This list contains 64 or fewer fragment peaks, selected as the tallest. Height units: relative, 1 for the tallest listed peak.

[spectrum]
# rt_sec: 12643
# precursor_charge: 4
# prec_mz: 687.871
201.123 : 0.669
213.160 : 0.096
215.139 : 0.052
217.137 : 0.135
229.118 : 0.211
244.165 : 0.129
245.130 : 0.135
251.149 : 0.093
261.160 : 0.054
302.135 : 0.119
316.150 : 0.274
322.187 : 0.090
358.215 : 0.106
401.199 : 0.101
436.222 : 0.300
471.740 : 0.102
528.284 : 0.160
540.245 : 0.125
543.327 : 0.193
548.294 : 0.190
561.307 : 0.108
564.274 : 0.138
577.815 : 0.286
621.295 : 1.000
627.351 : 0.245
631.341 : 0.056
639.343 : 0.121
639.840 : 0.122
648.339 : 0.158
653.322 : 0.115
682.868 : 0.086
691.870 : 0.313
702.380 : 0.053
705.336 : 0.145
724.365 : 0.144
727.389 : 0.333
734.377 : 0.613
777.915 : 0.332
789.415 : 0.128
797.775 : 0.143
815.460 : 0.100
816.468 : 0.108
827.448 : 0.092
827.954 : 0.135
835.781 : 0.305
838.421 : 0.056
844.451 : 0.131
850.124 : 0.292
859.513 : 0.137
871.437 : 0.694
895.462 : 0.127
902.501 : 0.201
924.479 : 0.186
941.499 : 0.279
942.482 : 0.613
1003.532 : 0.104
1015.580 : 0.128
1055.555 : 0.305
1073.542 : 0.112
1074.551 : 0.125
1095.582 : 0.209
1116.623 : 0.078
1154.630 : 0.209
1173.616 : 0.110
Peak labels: y6 at 564.274; y7 at 621.295; y8 at 734.377; y9 at 871.437; y9++ at 436.222; y10 at 942.482; y10++ at 471.740; y11 at 1055.555; y11++ at 528.284; y12 at 1154.630; y12++ at 577.815; y13++ at 627.351; y14++ at 691.870; y15++ at 727.389; y16++ at 777.915; y17++ at 827.448; y25+++ at 850.124; b2 at 201.123; b3 at 316.150; b9 at 924.479; b10 at 1095.582; b10++ at 548.294; y14-H2O++ at 682.868; b12-H2O++ at 639.343; b12-NH3++ at 639.840; b15-NH3++ at 789.415; internal-VL at 213.160; internal-DL at 229.118; internal-HL at 251.149; internal-TAE at 302.135; internal-HLA at 322.187; internal-VTAE at 401.199; y17++ isotope at 827.954
Peptide: TVDLSSHLAK[Carbamyl]VTAEVVLAHLGGGSTSR
Est. probability: 0.90
Alternatives: [Carbamyl]-TVDLSSHLAKVTAEVVLAHLGGGSTSR (0.10)
These differ only in where the modification sits.
Theoretical neutral mass: 2747.4566 Da
Backbone bonds with an ion: 15 of 26
Order taken from the database: T1-V2, L4-A9, G22-R27

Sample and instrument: The material is from Homo sapiens. Recorded for this sample: strain: LoVo. Enzymatic digestion was performed using trypsin. Fragmentation: HCD.